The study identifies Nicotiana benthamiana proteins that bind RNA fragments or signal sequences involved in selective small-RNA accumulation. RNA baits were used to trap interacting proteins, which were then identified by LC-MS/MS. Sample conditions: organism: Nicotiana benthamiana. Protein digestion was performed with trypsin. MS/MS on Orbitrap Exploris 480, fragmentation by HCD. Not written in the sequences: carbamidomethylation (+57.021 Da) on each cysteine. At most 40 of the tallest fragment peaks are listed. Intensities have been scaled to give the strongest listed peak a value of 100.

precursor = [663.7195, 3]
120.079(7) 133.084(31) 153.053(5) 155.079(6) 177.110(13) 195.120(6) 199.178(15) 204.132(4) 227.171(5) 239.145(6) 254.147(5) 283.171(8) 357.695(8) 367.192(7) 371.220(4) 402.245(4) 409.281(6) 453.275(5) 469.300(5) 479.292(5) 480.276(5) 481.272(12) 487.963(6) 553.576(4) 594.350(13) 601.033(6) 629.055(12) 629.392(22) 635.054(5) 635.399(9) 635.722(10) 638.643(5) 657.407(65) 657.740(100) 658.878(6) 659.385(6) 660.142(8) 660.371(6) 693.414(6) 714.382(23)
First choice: ILPGVGGLLVQIDPHLYGK 90%
Mods: none
Monoisotopic mass: 1988.1459 Da
Precursor mass error: -4.6 ppm
Share of listed intensity explained: 16%
Bond coverage: 6 of 18
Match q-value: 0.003
Peak identities:
120.079(7)(n/a) 133.084(31)(n/a) 153.053(5)(n/a) 155.079(6)(n/a) 177.110(13)(n/a) 195.120(6)(n/a) 199.178(15)(a_2+) 204.132(4)(y_2+) 227.171(5)(b_2+) 239.145(6)(n/a) 254.147(5)(n/a) 283.171(8)(n/a) 357.695(8)(y_6++) 367.192(7)(y_3+) 371.220(4)(n/a) 402.245(4)(n/a) 409.281(6)(n/a) 453.275(5)(n/a) 469.300(5)(n/a) 479.292(5)(n/a) 480.276(5)(y_4+) 481.272(12)(n/a) 487.963(6)(n/a) 553.576(4)(n/a) 594.350(13)(b_7+) 601.033(6)(n/a) 629.055(12)(n/a) 629.392(22)(n/a) 635.054(5)(n/a) 635.399(9)(n/a) 635.722(10)(n/a) 638.643(5)(n/a) 657.407(65)(n/a) 657.740(100)(n/a) 658.878(6)(n/a) 659.385(6)(n/a) 660.142(8)(n/a) 660.371(6)(n/a) 693.414(6)(n/a) 714.382(23)(y_6+)